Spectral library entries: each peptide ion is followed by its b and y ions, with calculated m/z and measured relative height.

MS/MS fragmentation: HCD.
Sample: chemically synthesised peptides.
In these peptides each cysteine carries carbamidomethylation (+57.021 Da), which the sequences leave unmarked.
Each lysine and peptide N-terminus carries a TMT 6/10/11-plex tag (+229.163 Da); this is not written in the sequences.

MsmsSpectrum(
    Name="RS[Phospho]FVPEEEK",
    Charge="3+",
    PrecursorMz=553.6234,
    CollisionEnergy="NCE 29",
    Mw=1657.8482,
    peaks=[(193.639, 2, "b1^2"), (277.138, 15, "b2^2"), (350.673, 8, "b3^2"), (376.276, 8, "y1"), (400.207, 100, "b4^2"), (430.732, 54, "y5^2"), (448.733, 3, "b5^2"), (480.266, 2, "y6^2"), (505.318, 13, "y2"), (513.255, 12, "b6^2"), (577.776, 7, "b7^2"), (634.361, 19, "y3"), (642.297, 3, "b8^2"), (763.404, 7, "y4"), (799.406, 14, "b4"), (860.456, 83, "y5"), (959.525, 3, "y6"), (1106.593, 3, "y7")]
)

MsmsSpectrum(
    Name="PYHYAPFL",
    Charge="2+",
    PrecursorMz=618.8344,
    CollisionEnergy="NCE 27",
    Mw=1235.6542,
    peaks=[(279.170, 12, "y2"), (376.223, 100, "y3"), (395.708, 15, "b4^2"), (431.226, 51, "b5^2"), (447.260, 14, "y4"), (479.753, 13, "b6^2"), (490.286, 4, "b2"), (553.287, 26, "b7^2"), (627.345, 19, "b3"), (790.409, 28, "b4"), (861.446, 99, "b5")]
)

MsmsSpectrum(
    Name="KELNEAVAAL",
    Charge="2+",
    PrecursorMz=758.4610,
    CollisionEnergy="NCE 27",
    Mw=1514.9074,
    peaks=[(132.102, 1, "y1"), (203.139, 3, "y2"), (274.176, 2, "y3"), (373.245, 1, "y4"), (536.824, 9, "b5^2"), (572.342, 29, "b6^2"), (621.877, 80, "b7^2"), (657.395, 100, "b8^2"), (692.914, 91, "b9^2"), (1143.677, 2, "b6"), (1242.746, 2, "b7")]
)

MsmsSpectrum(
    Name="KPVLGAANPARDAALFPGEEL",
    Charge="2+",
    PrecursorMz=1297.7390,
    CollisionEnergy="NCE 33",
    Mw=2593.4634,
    peaks=[(544.261, 40, "y5"), (587.428, 100, "b1"), (691.330, 14, "y6"), (767.485, 6, "b11^2"), (783.549, 7, "b3"), (824.999, 32, "b12^2"), (860.517, 5, "b13^2"), (896.036, 12, "b14^2"), (896.633, 9, "b4"), (952.578, 28, "b15^2"), (953.655, 3, "b5"), (1024.692, 3, "b6"), (1026.112, 53, "b16^2"), (1074.638, 3, "b17^2"), (1095.729, 4, "b7"), (1103.149, 3, "b18^2"), (1167.670, 17, "b19^2"), (1209.772, 8, "b8"), (1232.192, 18, "b20^2"), (1385.706, 6, "y13"), (1499.749, 2, "y14"), (1648.990, 2, "b12"), (1698.845, 3, "y17"), (1811.929, 2, "y18")]
)

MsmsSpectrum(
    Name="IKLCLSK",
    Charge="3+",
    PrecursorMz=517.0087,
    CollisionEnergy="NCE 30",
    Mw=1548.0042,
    peaks=[(343.254, 41, "b1"), (350.760, 75, "b2^2"), (368.715, 3, "y4^2"), (376.276, 22, "y1"), (407.302, 68, "b3^2"), (463.308, 67, "y2"), (487.317, 100, "b4^2"), (543.859, 42, "b5^2"), (576.392, 33, "y3"), (587.375, 16, "b6^2"), (603.886, 68, "y6^2"), (700.512, 3, "b2"), (736.422, 24, "y4"), (849.507, 16, "y5"), (1173.743, 2, "b6")]
)

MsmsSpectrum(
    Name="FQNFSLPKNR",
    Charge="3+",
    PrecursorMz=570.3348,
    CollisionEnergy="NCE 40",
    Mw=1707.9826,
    peaks=[(175.119, 50, "y1"), (289.162, 9, "y2"), (372.240, 33, "y4^2"), (377.239, 51, "b1"), (428.782, 9, "y5^2"), (472.298, 8, "y6^2"), (505.297, 59, "b2"), (545.832, 8, "y7^2"), (602.854, 10, "y8^2"), (619.340, 100, "b3"), (646.420, 4, "y3"), (666.883, 24, "y9^2"), (710.921, 4, "b8^2"), (743.473, 64, "y4"), (766.409, 41, "b4"), (767.943, 27, "b9^2"), (853.441, 60, "b5"), (856.557, 13, "y5"), (943.589, 29, "y6"), (966.525, 20, "b6"), (1090.657, 15, "y7"), (1204.700, 17, "y8"), (1332.759, 5, "y9")]
)

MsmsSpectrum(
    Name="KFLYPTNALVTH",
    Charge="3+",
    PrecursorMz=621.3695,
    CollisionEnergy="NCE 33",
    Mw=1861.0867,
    peaks=[(156.077, 100, "y1"), (257.124, 61, "y2"), (294.218, 4, "b1^2"), (356.193, 10, "y3"), (367.752, 7, "b2^2"), (424.294, 19, "b3^2"), (426.732, 2, "y8^2"), (469.277, 4, "y4"), (505.826, 34, "b4^2"), (554.352, 2, "b5^2"), (587.428, 3, "b1"), (604.876, 12, "b6^2"), (661.897, 52, "b7^2"), (697.416, 99, "b8^2"), (734.497, 2, "b2"), (753.958, 35, "b9^2"), (803.492, 8, "b10^2"), (847.581, 5, "b3"), (852.457, 3, "y8"), (854.016, 4, "b11^2"), (1010.644, 9, "b4")]
)